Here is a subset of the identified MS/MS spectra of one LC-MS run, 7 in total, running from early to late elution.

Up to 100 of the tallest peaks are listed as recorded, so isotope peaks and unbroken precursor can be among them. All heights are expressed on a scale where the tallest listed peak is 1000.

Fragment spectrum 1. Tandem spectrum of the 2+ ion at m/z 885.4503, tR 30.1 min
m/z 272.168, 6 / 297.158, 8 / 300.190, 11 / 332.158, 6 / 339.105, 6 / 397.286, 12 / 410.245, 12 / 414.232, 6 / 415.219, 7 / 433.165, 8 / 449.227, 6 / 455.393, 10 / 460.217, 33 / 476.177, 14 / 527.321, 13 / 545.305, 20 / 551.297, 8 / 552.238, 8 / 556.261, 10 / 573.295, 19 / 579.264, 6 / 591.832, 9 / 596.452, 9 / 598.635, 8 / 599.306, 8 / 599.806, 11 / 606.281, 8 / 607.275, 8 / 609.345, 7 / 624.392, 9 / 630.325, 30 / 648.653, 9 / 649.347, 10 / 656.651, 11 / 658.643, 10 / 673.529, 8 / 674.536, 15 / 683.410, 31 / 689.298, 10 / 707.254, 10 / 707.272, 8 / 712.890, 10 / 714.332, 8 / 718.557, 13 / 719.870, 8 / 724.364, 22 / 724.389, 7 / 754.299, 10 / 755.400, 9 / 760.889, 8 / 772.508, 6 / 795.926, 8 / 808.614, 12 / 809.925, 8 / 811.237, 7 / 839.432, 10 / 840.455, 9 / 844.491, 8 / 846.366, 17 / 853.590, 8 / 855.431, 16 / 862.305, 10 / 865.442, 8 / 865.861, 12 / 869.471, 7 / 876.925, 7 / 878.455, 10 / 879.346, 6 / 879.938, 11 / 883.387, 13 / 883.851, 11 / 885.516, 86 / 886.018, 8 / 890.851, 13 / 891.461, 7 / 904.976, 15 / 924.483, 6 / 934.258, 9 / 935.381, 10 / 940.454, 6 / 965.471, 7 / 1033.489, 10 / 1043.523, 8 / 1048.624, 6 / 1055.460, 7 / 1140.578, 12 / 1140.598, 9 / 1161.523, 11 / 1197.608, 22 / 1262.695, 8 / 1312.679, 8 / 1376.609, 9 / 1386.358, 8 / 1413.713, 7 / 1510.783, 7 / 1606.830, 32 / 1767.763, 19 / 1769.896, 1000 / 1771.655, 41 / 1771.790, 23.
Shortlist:
1. YPAQIGPGVYDIHSPR [85%]
Precursor error: -2.0 ppm | Protein: 5-methyltetrahydropteroyltriglutamate--homocysteine methyltransferase (metE, Q9AAW1) | Protein positions: 706-721
Peak labels:
- 272.168: y2
- 332.158: b3
- 460.217: b4
- 545.305: a5
- 573.295: b5
- 599.306: y11++
- 599.806: y11++ M+1
- 609.345: y5
- 630.325: b6
- 719.870: y13++
- 724.364: y6
- 755.400: y14++
- 865.442: b9-H2O
- 876.925: prec-NH3++
- 1043.523: y9
- 1140.578: y10
- 1197.608: y11
- 1606.830: y15
- 1769.896: prec

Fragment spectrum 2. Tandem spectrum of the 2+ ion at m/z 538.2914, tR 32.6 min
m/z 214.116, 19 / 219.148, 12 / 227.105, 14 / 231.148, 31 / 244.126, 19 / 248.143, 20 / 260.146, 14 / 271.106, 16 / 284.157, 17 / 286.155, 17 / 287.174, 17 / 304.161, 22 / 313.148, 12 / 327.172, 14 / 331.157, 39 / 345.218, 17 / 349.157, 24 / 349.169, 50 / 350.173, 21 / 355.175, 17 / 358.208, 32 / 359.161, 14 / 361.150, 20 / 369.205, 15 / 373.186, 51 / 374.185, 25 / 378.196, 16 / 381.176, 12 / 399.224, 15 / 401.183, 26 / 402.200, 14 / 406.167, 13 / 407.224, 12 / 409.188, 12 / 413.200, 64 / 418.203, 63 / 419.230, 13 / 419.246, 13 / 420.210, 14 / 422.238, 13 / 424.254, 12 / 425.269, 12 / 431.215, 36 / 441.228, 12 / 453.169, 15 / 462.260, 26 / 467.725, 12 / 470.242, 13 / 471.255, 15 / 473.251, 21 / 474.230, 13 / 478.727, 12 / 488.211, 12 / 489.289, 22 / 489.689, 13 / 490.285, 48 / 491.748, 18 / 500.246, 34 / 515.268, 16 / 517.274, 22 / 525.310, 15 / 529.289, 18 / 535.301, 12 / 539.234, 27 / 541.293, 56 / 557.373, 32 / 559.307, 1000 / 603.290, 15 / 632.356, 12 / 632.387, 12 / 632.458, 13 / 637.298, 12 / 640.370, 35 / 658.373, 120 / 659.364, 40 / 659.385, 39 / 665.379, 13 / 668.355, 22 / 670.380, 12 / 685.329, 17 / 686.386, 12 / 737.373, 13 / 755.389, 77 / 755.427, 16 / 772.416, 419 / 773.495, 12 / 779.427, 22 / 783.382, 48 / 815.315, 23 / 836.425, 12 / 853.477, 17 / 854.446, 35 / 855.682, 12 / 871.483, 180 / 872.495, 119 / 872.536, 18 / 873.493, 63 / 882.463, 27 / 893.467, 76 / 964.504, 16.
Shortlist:
1. GFVNVPLSDK [99%]
Precursor error: -2.5 ppm | Protein: TonB-dependent receptor (CCNA_03227, A0A0H3CB54) | Protein positions: 199-208
Peak labels:
- 214.116: VN internal
- 244.126: y2-H2O
- 286.155: b3-H2O
- 304.161: b3
- 331.157: y3-H2O
- 349.169: y3
- 350.173: y3 M+1
- 378.196: y7-NH3++
- 401.183: b4-NH3
- 413.200: PLSD internal
- 418.203: b4
- 424.254: NVPL internal
- 500.246: b5-NH3
- 517.274: b5
- 529.289: prec-H2O++
- 541.293: y5-H2O
- 559.307: y5
- 658.373: y6
- 755.389: y7-NH3
- 772.416: y7
- 853.477: y8-H2O
- 871.483: y8

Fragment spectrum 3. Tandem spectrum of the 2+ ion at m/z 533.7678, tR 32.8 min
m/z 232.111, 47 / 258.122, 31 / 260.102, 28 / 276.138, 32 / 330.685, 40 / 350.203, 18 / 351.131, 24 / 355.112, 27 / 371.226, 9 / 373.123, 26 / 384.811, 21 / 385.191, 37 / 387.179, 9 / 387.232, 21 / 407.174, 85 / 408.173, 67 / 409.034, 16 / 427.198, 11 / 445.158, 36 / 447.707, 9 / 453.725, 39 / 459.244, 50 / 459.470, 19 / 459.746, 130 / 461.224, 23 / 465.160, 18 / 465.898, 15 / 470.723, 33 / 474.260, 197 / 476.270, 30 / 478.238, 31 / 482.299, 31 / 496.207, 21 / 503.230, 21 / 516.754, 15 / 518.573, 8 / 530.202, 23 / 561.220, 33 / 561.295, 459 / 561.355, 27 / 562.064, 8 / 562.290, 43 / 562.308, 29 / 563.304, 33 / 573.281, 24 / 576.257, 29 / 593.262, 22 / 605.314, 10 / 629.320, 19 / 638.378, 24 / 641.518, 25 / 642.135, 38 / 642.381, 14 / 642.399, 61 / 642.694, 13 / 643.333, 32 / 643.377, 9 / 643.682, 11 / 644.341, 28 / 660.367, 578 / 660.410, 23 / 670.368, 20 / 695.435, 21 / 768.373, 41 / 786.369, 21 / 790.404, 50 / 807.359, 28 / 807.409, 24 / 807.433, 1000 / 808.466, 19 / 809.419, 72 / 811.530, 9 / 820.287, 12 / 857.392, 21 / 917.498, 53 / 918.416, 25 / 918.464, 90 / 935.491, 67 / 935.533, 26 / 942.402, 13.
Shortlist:
1. MQFVSALDR [99%]
Precursor error: -6.2 ppm | Protein: Acetolactate synthase (CCNA_00397, A0A0H3C5S6) | Protein positions: 28-36
Peak labels:
- 232.111: a2
- 260.102: b2
- 330.685: y6++
- 371.226: VSAL internal
- 407.174: b3
- 459.244: y8-H2O++
- 459.746: y8-NH3++
- 474.260: y4
- 561.295: y5
- 576.257: b5-NH3
- 593.262: b5
- 643.333: y6-NH3
- 660.367: y6
- 790.404: y7-NH3
- 807.433: y7
- 917.498: y8-H2O
- 918.464: y8-NH3
- 935.491: y8

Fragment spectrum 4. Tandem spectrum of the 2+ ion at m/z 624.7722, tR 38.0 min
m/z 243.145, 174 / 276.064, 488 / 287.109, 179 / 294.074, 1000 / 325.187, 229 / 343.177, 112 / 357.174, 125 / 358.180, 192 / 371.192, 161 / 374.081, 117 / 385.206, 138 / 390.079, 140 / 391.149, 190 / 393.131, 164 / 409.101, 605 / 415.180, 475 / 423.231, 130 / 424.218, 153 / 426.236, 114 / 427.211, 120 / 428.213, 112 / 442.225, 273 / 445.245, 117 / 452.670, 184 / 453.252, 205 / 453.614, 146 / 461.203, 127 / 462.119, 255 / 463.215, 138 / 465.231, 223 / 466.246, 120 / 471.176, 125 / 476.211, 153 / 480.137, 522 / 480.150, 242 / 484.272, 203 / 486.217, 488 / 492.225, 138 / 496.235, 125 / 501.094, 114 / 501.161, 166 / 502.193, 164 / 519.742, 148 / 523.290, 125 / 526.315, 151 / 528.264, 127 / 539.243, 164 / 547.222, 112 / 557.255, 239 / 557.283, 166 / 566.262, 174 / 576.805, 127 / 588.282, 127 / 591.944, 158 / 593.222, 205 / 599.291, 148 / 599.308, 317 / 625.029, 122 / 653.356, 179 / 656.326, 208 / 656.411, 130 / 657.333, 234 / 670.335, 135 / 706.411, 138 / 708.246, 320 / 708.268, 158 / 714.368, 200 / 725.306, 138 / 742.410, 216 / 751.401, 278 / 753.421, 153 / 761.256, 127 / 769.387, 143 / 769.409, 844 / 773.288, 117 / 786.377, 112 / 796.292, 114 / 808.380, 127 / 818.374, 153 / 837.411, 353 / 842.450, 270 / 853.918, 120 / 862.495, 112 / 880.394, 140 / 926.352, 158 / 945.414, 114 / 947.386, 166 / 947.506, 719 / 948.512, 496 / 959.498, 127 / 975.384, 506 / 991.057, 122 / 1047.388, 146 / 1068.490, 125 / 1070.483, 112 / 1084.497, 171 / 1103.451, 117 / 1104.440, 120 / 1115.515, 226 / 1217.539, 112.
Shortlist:
1. AVADLADLADC(cam)D [99%]
Precursor error: -3.3 ppm | Protein: Glycerol-3-phosphate dehydrogenase [NAD(P)+] (gpsA, P58141) | Protein positions: 63-74
Peak labels:
- 276.064: y2-H2O
- 294.074: y2
- 357.174: b4
- 371.192: ADLA internal
- 409.101: y3
- 415.180: DLAD internal
- 462.119: y4-H2O
- 480.137: y4
- 523.290: b6-H2O
- 593.222: y5
- 656.326: b7
- 708.246: y6
- 751.401: b8-H2O
- 769.409: b8
- 1115.515: b11

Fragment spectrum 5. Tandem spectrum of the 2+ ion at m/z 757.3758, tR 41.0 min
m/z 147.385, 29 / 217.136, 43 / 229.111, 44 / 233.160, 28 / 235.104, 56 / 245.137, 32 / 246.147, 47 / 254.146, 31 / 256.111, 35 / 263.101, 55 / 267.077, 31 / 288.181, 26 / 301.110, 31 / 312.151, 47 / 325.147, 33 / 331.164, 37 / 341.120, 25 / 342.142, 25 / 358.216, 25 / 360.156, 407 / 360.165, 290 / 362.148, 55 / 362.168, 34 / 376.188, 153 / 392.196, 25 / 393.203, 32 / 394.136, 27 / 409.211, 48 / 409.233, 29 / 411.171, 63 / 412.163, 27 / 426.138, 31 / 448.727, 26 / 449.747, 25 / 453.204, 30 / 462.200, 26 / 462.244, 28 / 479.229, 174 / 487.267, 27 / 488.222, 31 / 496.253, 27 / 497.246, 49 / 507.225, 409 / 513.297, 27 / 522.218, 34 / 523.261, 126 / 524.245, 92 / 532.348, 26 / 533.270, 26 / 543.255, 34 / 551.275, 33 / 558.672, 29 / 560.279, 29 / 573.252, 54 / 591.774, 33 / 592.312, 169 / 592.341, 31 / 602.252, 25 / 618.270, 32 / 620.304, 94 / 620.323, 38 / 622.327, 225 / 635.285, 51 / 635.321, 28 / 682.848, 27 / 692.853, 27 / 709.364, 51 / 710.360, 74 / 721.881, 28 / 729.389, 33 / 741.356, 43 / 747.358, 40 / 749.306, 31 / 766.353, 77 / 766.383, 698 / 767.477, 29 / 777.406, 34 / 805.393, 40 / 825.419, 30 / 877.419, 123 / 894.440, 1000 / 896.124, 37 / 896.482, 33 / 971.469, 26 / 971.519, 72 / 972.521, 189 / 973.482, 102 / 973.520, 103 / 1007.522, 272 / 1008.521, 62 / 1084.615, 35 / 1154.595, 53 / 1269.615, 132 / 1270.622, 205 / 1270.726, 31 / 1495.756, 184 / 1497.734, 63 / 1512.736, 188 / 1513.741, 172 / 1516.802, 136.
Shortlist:
1. MIDFIQGSVNYAR [99%]
Precursor error: -1.6 ppm | Protein: TonB-dependent outer membrane receptor ChvT (chvT, A0A0H3CCA6) | Protein positions: 905-917
Peak labels:
- 217.136: a2
- 245.137: b2
- 263.101: DF internal
- 342.142: b3-H2O
- 360.156: b3
- 376.188: IDF internal
- 392.196: y3-NH3
- 409.211: y3
- 479.229: a4
- 507.225: b4
- 523.261: y4
- 592.312: a5
- 620.304: b5
- 622.327: y5
- 635.321: y11++
- 682.848: y12-H2O++
- 709.364: y6
- 766.383: y7
- 805.393: b7
- 877.419: y8-NH3
- 894.440: y8
- 973.482: b9-H2O
- 1007.522: y9
- 1008.521: y9 M+1
- 1154.595: y10
- 1269.615: y11
- 1270.622: y11 M+1
- 1513.741: prec

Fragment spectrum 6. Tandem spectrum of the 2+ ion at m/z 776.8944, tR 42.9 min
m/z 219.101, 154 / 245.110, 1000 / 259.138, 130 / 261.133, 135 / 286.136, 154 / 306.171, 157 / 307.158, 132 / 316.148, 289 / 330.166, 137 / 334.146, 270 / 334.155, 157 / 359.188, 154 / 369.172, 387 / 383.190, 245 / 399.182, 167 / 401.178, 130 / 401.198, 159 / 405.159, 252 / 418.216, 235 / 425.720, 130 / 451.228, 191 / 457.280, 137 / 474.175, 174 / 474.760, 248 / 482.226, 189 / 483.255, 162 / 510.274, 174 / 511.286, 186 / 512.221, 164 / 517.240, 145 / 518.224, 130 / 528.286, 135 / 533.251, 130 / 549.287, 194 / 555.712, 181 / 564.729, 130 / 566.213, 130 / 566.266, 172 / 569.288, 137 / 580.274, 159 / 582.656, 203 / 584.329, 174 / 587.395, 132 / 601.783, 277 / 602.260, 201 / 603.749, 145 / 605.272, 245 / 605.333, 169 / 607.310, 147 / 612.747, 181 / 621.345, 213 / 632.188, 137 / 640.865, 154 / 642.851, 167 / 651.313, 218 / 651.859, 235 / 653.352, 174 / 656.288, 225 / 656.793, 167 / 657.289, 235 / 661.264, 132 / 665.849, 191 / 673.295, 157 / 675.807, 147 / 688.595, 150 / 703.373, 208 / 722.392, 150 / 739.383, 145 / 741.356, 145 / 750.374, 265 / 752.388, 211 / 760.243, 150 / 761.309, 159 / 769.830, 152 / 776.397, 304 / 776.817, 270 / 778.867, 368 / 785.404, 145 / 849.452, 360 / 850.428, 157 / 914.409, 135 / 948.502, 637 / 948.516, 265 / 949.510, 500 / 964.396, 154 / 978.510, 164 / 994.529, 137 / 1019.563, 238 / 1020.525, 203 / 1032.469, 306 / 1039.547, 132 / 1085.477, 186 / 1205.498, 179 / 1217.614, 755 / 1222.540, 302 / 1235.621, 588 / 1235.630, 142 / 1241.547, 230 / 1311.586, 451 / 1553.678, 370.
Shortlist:
1. APGQPAEVVVADTLGE [85%]
Precursor error: -2.4 ppm | Protein: 3-deoxy-D-manno-octulosonic acid transferase (CCNA_00304, A0A0H3C6H2) | Protein positions: 300-315
Peak labels:
- 401.198: y4-H2O
- 451.228: b5
- 605.272: y6
- 651.313: b7
- 750.374: b8
- 785.404: y8-H2O
- 849.452: b9
- 948.516: b10
- 1019.563: b11
- 1217.614: b13-H2O
- 1235.630: b13

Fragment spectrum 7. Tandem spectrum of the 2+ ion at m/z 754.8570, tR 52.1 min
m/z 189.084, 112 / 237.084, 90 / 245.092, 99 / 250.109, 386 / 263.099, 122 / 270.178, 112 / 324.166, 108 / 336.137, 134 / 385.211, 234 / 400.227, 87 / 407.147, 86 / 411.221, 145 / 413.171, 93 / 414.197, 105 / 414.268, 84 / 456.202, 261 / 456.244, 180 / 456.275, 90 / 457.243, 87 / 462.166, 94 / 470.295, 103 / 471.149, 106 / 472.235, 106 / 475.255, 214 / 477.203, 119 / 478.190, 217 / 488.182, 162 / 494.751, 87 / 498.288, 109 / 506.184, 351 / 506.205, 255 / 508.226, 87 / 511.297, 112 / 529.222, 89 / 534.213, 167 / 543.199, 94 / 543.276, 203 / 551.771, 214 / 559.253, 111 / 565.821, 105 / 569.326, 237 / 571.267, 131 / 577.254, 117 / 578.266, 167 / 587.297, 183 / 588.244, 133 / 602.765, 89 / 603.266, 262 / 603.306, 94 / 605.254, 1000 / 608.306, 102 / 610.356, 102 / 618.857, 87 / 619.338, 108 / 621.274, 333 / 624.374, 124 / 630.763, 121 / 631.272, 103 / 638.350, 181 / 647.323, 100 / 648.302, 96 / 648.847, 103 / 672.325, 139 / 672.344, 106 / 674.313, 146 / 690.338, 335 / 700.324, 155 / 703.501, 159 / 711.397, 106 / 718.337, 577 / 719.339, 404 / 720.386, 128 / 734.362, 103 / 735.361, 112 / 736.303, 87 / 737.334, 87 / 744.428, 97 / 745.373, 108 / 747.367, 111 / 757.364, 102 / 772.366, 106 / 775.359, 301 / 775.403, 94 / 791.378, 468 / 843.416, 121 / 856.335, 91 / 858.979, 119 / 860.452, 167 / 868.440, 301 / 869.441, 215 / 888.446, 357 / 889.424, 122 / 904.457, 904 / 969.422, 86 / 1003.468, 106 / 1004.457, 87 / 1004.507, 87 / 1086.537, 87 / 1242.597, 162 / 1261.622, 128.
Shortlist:
1. AGDDFVLGLDVASTE [99%]
Precursor error: -3.2 ppm | Protein: Enolase (eno, B8GW68) | Protein positions: 233-247
Peak labels:
- 270.178: VLG internal
- 336.137: y3
- 475.255: DFVL internal
- 478.190: a5
- 488.182: b5-H2O
- 506.184: b5
- 603.266: y6-H2O
- 605.254: b6
- 621.274: y6
- 690.338: a7
- 700.324: b7-H2O
- 718.337: b7
- 719.339: b7 M+1
- 734.362: y7
- 747.367: a8
- 757.364: b8-H2O
- 775.359: b8
- 791.378: y8
- 860.452: a9
- 888.446: b9
- 904.457: y9
- 1003.468: b10
- 1242.597: b13-H2O

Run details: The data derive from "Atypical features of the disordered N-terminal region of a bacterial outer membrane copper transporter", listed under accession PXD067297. The biological material was derived from Caulobacter vibrioides NA1000. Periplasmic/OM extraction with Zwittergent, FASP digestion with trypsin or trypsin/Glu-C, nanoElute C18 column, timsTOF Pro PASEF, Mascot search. The sample: strain: NA1000; medium: PYE. Protease: trypsin. Acquisition was done on timsTOF Pro.